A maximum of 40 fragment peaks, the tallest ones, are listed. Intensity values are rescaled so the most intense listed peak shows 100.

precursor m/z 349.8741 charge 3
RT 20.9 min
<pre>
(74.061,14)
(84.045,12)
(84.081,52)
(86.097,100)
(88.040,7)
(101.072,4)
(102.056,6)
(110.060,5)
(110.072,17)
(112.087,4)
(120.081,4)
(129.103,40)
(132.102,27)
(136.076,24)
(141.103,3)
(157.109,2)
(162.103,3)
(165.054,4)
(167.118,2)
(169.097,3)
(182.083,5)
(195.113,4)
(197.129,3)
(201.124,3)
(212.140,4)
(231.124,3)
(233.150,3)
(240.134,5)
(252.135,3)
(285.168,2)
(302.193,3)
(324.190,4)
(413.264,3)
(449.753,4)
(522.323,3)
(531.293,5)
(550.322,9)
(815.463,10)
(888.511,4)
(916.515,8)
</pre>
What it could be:
* RQKHPPATL [0.99]
Mass error: +1.9 ppm
Share of listed intensity explained: 68%
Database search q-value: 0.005
Residues the ladder does not order: R1-Q2, P6-A7
Fragment ions:
<pre>
(74.061,14) = immonium T
(84.045,12) = immonium Q-NH3
(84.081,52) = immonium K-NH3
(86.097,100) = immonium L/I
(88.040,7) = ?
(101.072,4) = immonium Q
(102.056,6) = ?
(110.060,5) = ?
(110.072,17) = immonium H
(112.087,4) = immonium R-NH3
(120.081,4) = ?
(129.103,40) = ?
(132.102,27) = y_1
(136.076,24) = ?
(141.103,3) = internal-PA-CO
(157.109,2) = ?
(162.103,3) = ?
(165.054,4) = ?
(167.118,2) = internal-PP-CO
(169.097,3) = internal-PA
(182.083,5) = ?
(195.113,4) = internal-PP
(197.129,3) = ?
(201.124,3) = ?
(212.140,4) = ?
(231.124,3) = ?
(233.150,3) = y_2
(240.134,5) = ?
(252.135,3) = ?
(285.168,2) = b_2
(302.193,3) = ?
(324.190,4) = b_5²⁺
(413.264,3) = b_3
(449.753,4) = b_8-H2O²⁺
(522.323,3) = ?
(531.293,5) = ?
(550.322,9) = b_4
(815.463,10) = b_7
(888.511,4) = ?
(916.515,8) = b_8
</pre>

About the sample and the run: Sampled organism(s): Homo sapiens. Experimental condition: extract: MHC class I immunoprecipitated peptides. Sample preparation did not include digestion with a protease. Instrument: orbitrap.